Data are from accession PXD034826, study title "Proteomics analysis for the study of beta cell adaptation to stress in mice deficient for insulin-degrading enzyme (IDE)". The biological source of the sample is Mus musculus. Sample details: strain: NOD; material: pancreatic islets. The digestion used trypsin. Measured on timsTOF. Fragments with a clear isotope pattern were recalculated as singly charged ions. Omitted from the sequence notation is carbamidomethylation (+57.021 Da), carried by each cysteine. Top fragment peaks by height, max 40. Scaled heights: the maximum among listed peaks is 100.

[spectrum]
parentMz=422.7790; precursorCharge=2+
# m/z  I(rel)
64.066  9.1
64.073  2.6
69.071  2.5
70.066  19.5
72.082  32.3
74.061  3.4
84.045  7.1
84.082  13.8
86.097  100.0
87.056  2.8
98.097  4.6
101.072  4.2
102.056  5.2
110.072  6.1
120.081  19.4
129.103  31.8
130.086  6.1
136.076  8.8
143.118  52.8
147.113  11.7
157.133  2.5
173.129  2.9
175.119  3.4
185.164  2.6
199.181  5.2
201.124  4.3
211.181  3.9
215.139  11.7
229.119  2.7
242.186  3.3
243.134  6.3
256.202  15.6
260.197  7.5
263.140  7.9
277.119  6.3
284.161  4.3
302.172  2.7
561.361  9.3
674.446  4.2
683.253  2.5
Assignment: VALTSLLK (likely, 75%)
Observed mass: 843.543 Da
Annotation:
| m/z | ion |
|---|---|
| 72.082 | imm V |
| 74.061 | imm T |
| 84.082 | imm K-NH3 |
| 86.097 | imm L/I |
| 129.103 | y1-H2O |
| 130.086 | y1-NH3 |
| 143.118 | a2 |
| 147.113 | y1 |
| 173.129 | SL-CO internal |
| 201.124 | SL internal |
| 215.139 | LT internal |
| 242.186 | y2-H2O |
| 256.202 | a3 |
| 260.197 | y2 |
| 284.161 | LTS-H2O internal |
| 302.172 | LTS internal |
| 561.361 | y5 |
| 674.446 | y6 |